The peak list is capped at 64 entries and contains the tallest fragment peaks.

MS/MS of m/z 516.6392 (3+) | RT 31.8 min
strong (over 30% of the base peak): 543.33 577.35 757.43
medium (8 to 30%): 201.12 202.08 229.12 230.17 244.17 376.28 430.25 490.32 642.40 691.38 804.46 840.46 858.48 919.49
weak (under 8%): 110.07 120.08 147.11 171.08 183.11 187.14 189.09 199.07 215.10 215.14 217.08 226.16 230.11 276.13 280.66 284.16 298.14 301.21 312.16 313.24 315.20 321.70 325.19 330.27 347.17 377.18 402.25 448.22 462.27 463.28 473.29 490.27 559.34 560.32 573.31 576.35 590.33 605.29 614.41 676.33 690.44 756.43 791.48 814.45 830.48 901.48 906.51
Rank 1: (tmt)-AELVN(deam)TISNK(tmt)
Estimated confidence: almost certain, 99%
Next best: none found
Chemical formula: C62[13C]8H120N14[15N]2O22 | Precursor mass error: -0.9 ppm | Intensity explained: 76% | Bond coverage: 9 of 9 | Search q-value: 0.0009 | Observed mass: 1546.896 Da
Peak annotations: 183.11 is internal IS-H2O, 187.14 is internal TI-CO, 189.09 is internal N(deam)T-CO, 199.07 is internal N(deam)T-H2O, 201.12 is internal IS, 215.10 is internal VN(deam), 215.14 is internal TI, 217.08 is internal N(deam)T, 230.17 is cleaved tag, 280.66 is y3-NH3^2, 301.21 is b1, 376.28 is y1, 402.25 is a2, 430.25 is b2, 473.29 is y2-NH3, 490.32 is y2, 543.33 is b3, 559.34 is y3-H2O, 560.32 is y3-NH3, 577.35 is y3, 614.41 is a4, 642.40 is b4, 690.44 is y4, 757.43 is b5, 791.48 is y5, 830.48 is a6, 840.46 is b6-H2O, 858.48 is b6, 906.51 is y6

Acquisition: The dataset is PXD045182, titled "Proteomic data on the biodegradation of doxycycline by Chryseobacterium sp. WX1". Source species: Chryseobacterium sp. P567. Experimental condition: strain: WX1; material: cells; time: 24 h; medium: doxycycline degradation medium. Cleavage enzyme: trypsin. Tandem mass spectra were obtained on Orbitrap Exploris 480 by means of HCD fragmentation.